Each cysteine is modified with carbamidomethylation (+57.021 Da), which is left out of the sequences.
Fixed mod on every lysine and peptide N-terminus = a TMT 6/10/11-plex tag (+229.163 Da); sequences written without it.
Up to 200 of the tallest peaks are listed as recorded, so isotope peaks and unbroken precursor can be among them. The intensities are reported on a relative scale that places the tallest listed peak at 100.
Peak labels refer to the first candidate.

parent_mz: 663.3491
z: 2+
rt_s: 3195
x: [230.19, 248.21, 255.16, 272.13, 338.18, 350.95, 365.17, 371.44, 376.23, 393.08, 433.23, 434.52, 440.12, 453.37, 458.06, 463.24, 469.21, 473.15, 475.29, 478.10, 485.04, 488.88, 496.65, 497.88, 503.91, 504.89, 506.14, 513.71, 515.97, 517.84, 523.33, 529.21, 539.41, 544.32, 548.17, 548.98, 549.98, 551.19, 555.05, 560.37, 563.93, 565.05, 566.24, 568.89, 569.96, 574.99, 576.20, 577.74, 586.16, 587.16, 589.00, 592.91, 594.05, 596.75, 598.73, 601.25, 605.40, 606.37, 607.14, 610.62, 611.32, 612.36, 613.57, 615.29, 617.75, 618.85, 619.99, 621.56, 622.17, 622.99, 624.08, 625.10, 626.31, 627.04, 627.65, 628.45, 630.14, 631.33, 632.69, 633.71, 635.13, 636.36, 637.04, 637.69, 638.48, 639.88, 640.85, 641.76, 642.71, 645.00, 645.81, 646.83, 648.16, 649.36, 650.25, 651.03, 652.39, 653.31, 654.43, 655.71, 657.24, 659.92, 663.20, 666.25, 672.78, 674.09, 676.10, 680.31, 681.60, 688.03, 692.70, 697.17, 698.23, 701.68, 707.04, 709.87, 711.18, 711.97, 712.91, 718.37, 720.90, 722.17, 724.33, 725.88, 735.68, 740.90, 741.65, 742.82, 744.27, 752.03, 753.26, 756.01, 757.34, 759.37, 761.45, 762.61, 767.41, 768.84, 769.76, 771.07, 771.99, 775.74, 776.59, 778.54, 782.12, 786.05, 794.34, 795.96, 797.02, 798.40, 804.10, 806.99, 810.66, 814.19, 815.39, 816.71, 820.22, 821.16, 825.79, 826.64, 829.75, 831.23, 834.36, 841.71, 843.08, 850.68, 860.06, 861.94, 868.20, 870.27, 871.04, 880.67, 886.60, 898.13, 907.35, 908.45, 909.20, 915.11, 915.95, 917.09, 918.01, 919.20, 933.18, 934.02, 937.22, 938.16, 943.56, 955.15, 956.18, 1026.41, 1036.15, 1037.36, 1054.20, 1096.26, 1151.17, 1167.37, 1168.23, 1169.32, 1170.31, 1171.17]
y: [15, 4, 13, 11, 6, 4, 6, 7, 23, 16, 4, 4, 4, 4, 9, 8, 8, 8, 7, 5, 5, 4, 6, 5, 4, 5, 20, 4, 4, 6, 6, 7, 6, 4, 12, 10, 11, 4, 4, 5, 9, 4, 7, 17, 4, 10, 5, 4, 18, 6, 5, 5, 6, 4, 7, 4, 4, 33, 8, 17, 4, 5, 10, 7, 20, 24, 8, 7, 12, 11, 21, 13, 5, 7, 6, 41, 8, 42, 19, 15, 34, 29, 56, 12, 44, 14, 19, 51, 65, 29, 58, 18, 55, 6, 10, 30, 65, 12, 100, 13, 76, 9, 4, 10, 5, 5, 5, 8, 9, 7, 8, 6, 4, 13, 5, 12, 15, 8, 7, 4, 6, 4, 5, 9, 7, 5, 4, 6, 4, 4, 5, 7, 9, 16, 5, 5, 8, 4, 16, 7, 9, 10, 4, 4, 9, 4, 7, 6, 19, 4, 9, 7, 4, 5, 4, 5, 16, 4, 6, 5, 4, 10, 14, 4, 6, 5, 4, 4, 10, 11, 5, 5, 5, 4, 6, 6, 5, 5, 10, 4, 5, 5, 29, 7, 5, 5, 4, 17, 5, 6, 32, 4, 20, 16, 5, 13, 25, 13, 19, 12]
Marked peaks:
- 272.13: y2
- 458.06: y4
- 820.22: y7
- 933.18: y8
- 393.08: b1
- 506.14: b2
- 666.25: b3
- 797.02: b4
- 868.20: b5
- 955.15: b6
- 1054.20: b7
- 648.16: b3-H2O
- 937.22: b6-H2O
- 478.10: a2
- 654.43: precursor-H2O^2+
- 649.36: b3-H2O iso1
- 821.16: y7 iso1
- 934.02: y8 iso1
- 956.18: b6 iso1
Best match: YLCMASVPR
Confidence in the match: 0.99
Alternatives: none
Chemical formula: C55[13C]4H97N14[15N]O15S2 | Calculated monoisotopic mass: 1324.6835 Da | Source protein: Cell surface glycoprotein MUC18 (Mcam, Q8R2Y2) | Species: Mus musculus

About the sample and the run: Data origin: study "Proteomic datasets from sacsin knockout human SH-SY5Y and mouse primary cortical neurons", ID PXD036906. The sample is from Mus musculus. Digested with trypsin. The fragmentation method was CID. MS2 resolution: low (0.5 m/z tolerance).